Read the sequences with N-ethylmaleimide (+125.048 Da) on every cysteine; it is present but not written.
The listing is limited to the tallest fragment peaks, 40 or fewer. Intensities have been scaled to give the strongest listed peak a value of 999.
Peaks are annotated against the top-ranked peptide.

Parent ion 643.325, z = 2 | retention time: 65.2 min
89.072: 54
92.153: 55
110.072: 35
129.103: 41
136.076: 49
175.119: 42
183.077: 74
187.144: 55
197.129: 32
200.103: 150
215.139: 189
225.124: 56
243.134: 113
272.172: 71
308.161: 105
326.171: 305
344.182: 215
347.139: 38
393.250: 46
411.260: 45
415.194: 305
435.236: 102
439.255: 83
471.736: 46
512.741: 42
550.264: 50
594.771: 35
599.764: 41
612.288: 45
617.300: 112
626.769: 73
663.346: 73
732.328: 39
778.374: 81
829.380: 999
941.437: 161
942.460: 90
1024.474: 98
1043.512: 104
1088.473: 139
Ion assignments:
175.119  y1
617.300  y6
732.328  y7
829.380  y8
415.194  y8^2
942.460  y9
471.736  y9^2
1043.512  y10
243.134  b2
344.182  b3
225.124  b2-H2O
326.171  b3-H2O
439.255  b4-H2O
215.139  a2
Likeliest peptide: ELTLPDGEQAGR - firm, 99%
Mods: none; Explained intensity: 60%; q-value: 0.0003; Protein's organism: Drosophila melanogaster
Probable co-eluting peptide: AQM[Oxidation]YDLDYPR, 2+, precursor 644.29. Ions: b2 200.103, y2 272.172, b3 347.139, y3 435.236, y4 550.264, y5 663.346, y6 778.374, y7 941.437, y8 1088.473

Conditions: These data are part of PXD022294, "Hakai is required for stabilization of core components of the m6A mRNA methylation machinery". The sample was prepared from Drosophila melanogaster. Recorded for this sample: strain: S2R+; material: cells; silac mix: Hakai knockdown (heavy) vs lacZ control knockdown (light), forward. Protein digestion was performed with trypsin. Acquisition: HCD on Q Exactive Plus.